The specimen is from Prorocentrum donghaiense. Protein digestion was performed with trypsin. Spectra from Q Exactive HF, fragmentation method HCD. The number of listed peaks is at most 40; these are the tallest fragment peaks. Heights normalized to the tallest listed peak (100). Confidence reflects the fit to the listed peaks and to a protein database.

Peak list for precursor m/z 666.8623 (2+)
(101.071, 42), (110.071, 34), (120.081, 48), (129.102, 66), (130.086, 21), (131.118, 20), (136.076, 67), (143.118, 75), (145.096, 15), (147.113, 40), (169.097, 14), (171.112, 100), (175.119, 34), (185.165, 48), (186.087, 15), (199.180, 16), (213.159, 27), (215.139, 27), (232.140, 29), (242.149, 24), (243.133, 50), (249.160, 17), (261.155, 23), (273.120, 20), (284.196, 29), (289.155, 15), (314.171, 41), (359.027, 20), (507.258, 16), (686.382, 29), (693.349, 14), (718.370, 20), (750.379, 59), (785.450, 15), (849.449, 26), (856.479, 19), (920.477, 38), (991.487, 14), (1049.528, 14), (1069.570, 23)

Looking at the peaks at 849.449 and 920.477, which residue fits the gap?
The separation is 71.028, consistent with alanine (A) at residue mass 71.037.

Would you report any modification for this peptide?
Yes. On the peptide: oxidation on M10.

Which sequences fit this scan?
AVLEAVGSVM[Oxidation]VNK
Conf.: 0.99

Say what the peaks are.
[(129.102, "y1-H2O"), (130.086, "y1-NH3"), (143.118, "a2"), (147.113, "y1"), (171.112, "b2"), (261.155, "y2"), (284.196, "b3"), (314.171, "internal LEA"), (507.258, "y4"), (686.382, "y7-CH4SO"), (750.379, "y7"), (785.450, "y8-CH4SO"), (849.449, "y8"), (920.477, "y9"), (1049.528, "y10")]